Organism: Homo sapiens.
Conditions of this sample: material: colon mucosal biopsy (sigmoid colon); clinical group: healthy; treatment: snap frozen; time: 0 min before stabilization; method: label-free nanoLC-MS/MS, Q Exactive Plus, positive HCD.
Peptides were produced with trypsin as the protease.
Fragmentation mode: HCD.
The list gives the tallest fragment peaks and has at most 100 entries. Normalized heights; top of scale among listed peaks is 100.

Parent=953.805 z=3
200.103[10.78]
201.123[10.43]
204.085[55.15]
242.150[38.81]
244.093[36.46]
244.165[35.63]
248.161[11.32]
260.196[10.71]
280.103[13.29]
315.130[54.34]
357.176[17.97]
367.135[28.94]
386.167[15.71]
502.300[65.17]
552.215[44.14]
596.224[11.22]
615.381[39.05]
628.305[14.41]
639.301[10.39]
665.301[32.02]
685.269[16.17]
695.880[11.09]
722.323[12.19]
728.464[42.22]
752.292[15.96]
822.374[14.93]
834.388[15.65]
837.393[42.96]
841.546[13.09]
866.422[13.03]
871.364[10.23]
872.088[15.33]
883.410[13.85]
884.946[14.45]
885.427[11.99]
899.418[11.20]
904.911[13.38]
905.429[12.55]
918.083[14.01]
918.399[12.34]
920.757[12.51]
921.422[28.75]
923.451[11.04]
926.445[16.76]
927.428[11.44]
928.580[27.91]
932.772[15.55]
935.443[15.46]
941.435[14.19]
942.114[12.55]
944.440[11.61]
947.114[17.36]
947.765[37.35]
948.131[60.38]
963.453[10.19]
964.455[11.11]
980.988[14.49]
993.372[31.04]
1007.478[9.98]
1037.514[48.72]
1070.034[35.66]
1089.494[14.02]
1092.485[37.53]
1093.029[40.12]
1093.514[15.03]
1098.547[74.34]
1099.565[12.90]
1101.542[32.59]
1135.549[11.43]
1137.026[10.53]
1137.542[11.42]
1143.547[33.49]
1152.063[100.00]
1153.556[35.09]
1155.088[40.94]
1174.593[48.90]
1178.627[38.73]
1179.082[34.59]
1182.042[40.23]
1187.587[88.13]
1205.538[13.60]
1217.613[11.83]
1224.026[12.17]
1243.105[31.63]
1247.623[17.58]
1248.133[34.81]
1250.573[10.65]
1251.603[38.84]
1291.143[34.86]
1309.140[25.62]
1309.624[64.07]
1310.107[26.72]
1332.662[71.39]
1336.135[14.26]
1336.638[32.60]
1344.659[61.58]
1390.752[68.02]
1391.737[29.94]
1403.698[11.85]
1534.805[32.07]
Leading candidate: AVADQATQNNSSHGSPDSYSLLLNQLK via the M+1 peak
Probability correct: 90%
Other candidates: none found
PTMs: none
Protein's organism: Homo sapiens
Precursor neutral mass: 2858.393 Da (M+1 peak)
Residues whose order the peaks leave open: A1-A3, N10-H13, G14-S15, P16-Y19, N24-Q25, L26-K27
Explained peaks: 1152.063 y21^2+, 1187.587 y22^2+, 1390.752 y12, 502.300 y4, 315.130 int(ADQ), 1037.514 y19^2+, 728.464 y6, 1093.029 y20-NH3^2+, 615.381 y5, 1251.603 y23^2+, 242.150 b3, 1143.547 y21-NH3^2+, 1336.638 y25-NH3^2+ isotope, 1101.542 y20^2+, 1534.805 y14, 1243.105 y23-NH3^2+, 928.580 y8, 357.176 b4, 386.167 int(ADQA), 1336.135 y25-NH3^2+, 841.546 y7, 899.418 b9, 695.880 y12^2+, 260.196 y2, 639.301 b7-H2O